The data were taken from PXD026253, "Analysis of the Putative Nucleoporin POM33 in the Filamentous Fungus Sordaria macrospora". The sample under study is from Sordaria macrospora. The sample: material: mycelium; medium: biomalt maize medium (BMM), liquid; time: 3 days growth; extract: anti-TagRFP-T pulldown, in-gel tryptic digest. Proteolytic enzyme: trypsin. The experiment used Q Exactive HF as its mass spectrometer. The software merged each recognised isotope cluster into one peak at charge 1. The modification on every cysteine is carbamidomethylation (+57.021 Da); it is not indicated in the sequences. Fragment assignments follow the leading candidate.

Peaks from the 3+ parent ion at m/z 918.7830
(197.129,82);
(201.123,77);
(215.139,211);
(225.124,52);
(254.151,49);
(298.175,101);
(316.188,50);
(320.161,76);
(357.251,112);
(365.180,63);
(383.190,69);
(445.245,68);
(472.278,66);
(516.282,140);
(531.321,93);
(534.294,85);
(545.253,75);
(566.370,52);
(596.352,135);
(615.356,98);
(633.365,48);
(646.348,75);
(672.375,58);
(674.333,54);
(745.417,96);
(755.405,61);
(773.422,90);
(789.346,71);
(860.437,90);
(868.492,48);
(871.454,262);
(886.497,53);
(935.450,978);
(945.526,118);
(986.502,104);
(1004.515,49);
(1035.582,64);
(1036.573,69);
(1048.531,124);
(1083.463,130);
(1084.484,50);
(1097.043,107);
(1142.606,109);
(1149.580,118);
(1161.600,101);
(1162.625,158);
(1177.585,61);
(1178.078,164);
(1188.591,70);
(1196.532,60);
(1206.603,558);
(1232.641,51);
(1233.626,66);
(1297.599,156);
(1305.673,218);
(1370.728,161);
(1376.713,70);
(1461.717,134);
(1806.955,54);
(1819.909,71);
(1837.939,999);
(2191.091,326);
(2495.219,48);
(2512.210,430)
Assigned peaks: 357.251 (y3); 531.321 (y5); 646.348 (y6); 745.417 (y7); 945.526 (y9); 1161.600 (y11); 1232.641 (y12); 2191.091 (y20); 1177.585 (y21^2); 2512.210 (y23); 1004.515 (b9); 2495.219 (y23-NH3); 225.124 (b2-H2O); 383.190 (b4-H2O); 986.502 (b9-H2O); 215.139 (a2); 298.175 (SPL internal); 1178.078 (y21^2 M+1)
Suggested sequence: ELGTYGNLRPCNFASESLVDSSPLK
Chance of being right: 90%
Modified residues: only the fixed ones | Chemical formula: C119H188N32O41S | Precursor error: -2.1 ppm | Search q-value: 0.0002 | Organism: Sordaria macrospora | Measured neutral mass: 2753.327 Da | Order taken from the database: E1-L2, G3-T4, G6-R9, P10-F13, S15-E16, S17-L18, P23-K25